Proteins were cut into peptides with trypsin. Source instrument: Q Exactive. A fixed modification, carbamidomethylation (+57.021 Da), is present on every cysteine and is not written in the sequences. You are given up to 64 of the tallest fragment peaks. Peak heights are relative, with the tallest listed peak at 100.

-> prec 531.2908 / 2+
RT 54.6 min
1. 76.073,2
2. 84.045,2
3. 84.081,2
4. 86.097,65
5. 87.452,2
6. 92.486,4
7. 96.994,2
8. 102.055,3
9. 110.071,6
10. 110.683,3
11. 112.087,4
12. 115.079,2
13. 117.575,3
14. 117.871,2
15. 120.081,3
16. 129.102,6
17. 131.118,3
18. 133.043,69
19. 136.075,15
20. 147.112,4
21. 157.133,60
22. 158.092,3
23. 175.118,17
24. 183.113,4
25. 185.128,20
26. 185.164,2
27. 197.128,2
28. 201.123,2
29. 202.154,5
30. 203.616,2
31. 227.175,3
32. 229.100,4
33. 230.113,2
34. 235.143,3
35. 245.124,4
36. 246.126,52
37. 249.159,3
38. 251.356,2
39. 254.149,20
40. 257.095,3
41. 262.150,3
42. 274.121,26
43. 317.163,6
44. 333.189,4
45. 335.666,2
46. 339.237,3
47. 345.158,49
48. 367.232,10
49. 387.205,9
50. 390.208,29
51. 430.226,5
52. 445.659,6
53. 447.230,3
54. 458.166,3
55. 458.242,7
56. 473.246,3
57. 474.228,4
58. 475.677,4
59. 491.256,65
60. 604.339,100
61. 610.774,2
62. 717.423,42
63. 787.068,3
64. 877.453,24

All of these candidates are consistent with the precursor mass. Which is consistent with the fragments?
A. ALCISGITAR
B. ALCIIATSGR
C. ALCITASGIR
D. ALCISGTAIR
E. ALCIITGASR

The peptide is ALCIITGASR (E).

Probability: 0.99
Assigned peaks: 175.118 (y1), 262.150 (y2), 333.189 (y3), 390.208 (y4), 491.256 (y5), 604.339 (y6), 717.423 (y7), 877.453 (y8), 185.128 (b2), 345.158 (b3), 458.242 (b4), 158.092 (y1-NH3), 245.124 (y2-NH3), 473.246 (y5-H2O), 474.228 (y5-NH3), 430.226 (y8-H2O++), 157.133 (a2), 317.163 (a3), 227.175 (internal II), 230.113 (internal TGA), 246.126 (internal LC-CO), 274.121 (internal LC), 387.205 (internal LCI), 86.097 (L/I immonium), 112.087 (R-NH3 immonium), 133.043 (C(cam) immonium)